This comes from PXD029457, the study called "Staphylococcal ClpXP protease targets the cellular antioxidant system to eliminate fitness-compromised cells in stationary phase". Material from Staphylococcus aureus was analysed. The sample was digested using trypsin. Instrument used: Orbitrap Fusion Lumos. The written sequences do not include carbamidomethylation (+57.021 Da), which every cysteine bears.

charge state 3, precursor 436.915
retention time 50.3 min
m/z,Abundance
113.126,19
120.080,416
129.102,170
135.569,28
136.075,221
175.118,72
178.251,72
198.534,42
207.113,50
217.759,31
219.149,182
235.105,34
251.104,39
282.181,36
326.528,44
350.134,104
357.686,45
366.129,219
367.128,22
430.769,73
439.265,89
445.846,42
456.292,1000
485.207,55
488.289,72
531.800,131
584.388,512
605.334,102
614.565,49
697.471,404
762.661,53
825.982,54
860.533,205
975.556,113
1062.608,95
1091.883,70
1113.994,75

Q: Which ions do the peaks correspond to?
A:
175.118 → y1
456.292 → y4
584.388 → y5
697.471 → y6
860.533 → y7
430.769 → y7++
975.556 → y8
488.289 → y8++
531.800 → y9++
605.334 → y10++
439.265 → y4-NH3
219.149 → a2
207.113 → internal FS-CO
235.105 → internal FS
282.181 → internal PAL
350.134 → internal FSD
366.129 → internal SDY
120.080 → imm. F
136.075 → imm. Y

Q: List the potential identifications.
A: VFSDYLKPALR
Est. probability: 99%
Alternatives: none in contention

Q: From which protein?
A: Transketolase (tkt, P66962), residues 435 to 445.

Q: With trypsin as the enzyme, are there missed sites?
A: None present.